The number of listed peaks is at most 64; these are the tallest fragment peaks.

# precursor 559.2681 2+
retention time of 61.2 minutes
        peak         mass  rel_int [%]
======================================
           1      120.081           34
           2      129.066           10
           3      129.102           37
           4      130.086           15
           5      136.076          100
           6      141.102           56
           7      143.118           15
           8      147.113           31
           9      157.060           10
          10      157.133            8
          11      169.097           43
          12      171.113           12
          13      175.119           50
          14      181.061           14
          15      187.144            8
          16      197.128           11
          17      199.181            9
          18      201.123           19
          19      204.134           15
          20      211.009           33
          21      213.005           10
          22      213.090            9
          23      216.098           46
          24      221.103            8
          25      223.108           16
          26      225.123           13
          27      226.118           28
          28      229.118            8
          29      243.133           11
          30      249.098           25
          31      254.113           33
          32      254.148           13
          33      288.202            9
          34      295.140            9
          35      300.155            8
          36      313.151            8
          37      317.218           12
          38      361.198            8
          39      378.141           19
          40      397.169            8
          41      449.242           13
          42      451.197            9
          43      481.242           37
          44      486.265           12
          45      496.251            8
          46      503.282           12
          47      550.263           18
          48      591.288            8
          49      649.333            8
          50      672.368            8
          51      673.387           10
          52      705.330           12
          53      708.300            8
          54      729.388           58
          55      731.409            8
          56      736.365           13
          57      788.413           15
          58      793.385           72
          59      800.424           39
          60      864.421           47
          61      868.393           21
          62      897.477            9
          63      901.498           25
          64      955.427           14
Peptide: [Acetyl]-NPAGSVVM[Oxidation]ER 0.85
Formula: C45H76N14O17S | Precursor mass error: -1.5 ppm | Matched intensity: 40% | Bond coverage: 8 of 9 | Precursor neutral mass: 1116.522 Da | Stretches of unproven order: M8-E9
Assigned peaks: 175.119 -> y1+ +R, 451.197 -> y3+ +M[Oxidation]E, 550.263 -> y4+ +V, 649.333 -> y5+ +V, 736.365 -> y6+ +S, 793.385 -> y7+ +G, 864.421 -> y8+ +A, 481.242 -> y9++ +P, 157.060 -> b1+ +[Acetyl]-N, 254.113 -> b2+ +P, 486.265 -> y4-CH4SO+, 672.368 -> y6-CH4SO+, 729.388 -> y7-CH4SO+, 800.424 -> y8-CH4SO+, 897.477 -> y9-CH4SO+, 449.242 -> y9-CH4SO++, 129.066 -> a1+, 226.118 -> a2+, 216.098 -> int. AGS, 313.151 -> int. PAGS

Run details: The biological source of the sample is Homo sapiens. Experimental condition: strain: MOLM-14; material: cells; genotype: NRAS G12C; extract: multiplexed kinase inhibitor bead enrichment. Cleaved with trypsin. Which instrument and fragmentation? Q Exactive HF and HCD.